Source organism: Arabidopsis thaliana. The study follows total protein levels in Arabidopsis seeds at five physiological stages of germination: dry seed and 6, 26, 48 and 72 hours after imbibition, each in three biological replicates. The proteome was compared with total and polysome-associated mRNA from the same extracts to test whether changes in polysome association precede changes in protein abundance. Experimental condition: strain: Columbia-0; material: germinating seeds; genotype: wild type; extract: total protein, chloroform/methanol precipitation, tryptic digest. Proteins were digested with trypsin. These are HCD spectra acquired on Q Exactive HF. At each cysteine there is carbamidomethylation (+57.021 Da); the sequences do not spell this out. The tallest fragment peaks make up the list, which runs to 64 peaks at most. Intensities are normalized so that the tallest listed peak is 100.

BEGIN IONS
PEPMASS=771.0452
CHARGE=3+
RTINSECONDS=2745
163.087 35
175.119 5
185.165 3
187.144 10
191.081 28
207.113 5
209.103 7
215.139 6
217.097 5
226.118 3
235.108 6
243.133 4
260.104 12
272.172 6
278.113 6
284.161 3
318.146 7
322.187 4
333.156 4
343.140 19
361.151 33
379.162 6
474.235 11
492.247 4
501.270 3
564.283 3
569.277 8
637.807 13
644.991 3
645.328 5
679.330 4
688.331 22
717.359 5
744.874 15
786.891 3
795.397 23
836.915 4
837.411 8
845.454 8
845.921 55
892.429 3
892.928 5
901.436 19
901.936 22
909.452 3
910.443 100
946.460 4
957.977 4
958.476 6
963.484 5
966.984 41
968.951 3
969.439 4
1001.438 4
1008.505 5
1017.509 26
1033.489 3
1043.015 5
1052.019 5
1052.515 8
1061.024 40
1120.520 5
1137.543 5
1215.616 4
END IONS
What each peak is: 163.087 (a1+); 175.119 (y1+); 187.144 (int(TI-CO)); 191.081 (b1+); 215.139 (int(TI)); 243.133 (int(IE)); 260.104 (b2-H2O+); 272.172 (y2+); 278.113 (b2+); 361.151 (b3-H2O+); 379.162 (b3+); 474.235 (b4-H2O+); 492.247 (b4+); 569.277 (y10++); 637.807 (y11++); 644.991 (y17+++); 645.328 (y17+++ M+1); 679.330 (y12-H2O++); 688.331 (y12++); 744.874 (y13++); 795.397 (y14++); 836.915 (y15-H2O++); 837.411 (y15-NH3++); 845.921 (y15++); 901.436 (y16-H2O++); 901.936 (y16-NH3++); 910.443 (y16++); 946.460 (y8-NH3+); 957.977 (y17-H2O++); 958.476 (y17-NH3++); 963.484 (y8+); 966.984 (y17++); 1008.505 (y18-H2O++); 1017.509 (y18++); 1033.489 (y9-NH3+); 1052.019 (y19-H2O++); 1052.515 (y19-NH3++); 1061.024 (y19++); 1120.520 (y10-NH3+); 1137.543 (y10+)
Putative peptide: [Carbamyl]-FSTIETTLTHSSPMSYGRPR
Chance of being right: 90%
PTMs: carbamylation on the N-terminus
Formula: C99H155N29O33S
Monoisotopic mass: 2310.1063 Da
Mass error: +3.2 ppm
Explained intensity: 84%
Backbone bonds with an ion: 13 of 19
Source protein: 12S seed storage protein CRB (CRB, P15456)
Location: 435-454
Protein's organism: Arabidopsis thaliana
Neutral mass: 2310.114 Da